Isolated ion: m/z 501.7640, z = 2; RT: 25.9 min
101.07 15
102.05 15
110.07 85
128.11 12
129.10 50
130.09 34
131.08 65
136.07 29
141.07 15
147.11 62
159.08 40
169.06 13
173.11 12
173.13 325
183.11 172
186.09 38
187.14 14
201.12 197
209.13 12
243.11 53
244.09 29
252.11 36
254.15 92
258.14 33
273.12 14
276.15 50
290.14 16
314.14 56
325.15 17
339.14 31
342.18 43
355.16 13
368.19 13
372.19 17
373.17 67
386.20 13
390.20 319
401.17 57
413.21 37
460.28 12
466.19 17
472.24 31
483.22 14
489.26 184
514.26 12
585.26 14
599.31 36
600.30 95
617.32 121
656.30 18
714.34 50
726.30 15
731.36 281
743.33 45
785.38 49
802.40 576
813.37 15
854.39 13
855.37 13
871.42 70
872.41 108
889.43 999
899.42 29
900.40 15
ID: ISANQVNEK
Match confidence: very strong
Other candidates: none close
Modifications: none
Formula: C41H71N13O16
Precursor mass error: -0.7 ppm
Bonds covered: 8 of 8
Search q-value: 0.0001
Taxon: Vibrio cholerae
Observed mass: 1001.513 Da
Residues the ladder does not order: none
Fragment assignments: y8 = 889.43, y7 = 802.40, a2 = 173.13, y3 = 390.20, y6 = 731.36, b2 = 201.12, y4 = 489.26, b2-H2O = 183.11, y5 = 617.32, y8-NH3 = 872.41, y5-NH3 = 600.30, b3-H2O = 254.15, y8-H2O = 871.42, y3-NH3 = 373.17, internal SA-CO = 131.08, y1 = 147.11, internal SANQ = 401.17, internal ANQ = 314.14, internal NQ = 243.11, y1-H2O = 129.10, y6-NH3 = 714.34, y2 = 276.15, y7-NH3 = 785.38, internal NQV = 342.18, internal SA = 159.08, internal AN = 186.09, internal ANQV = 413.21, y5-H2O = 599.31, y1-NH3 = 130.09, y2-H2O = 258.14, internal NE = 244.09, y3-H2O = 372.19, imm E = 102.05, imm Q = 101.07, internal SA-H2O = 141.07, internal SAN = 273.12, b4 = 386.20, b4-H2O = 368.19, b5 = 514.26

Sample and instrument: Organism of origin: Vibrio cholerae O1 biovar El Tor str. N16961. Conditions of this sample: material: cell lysate immunoprecipitate; genotype: wild type with SPA-tagged vcdP over-expression plasmid; treatment: anti-FLAG pull-down; medium: LB; time: mid-log phase. Peptides were produced with trypsin as the protease. Fragmentation: HCD; instrument: Q Exactive Plus.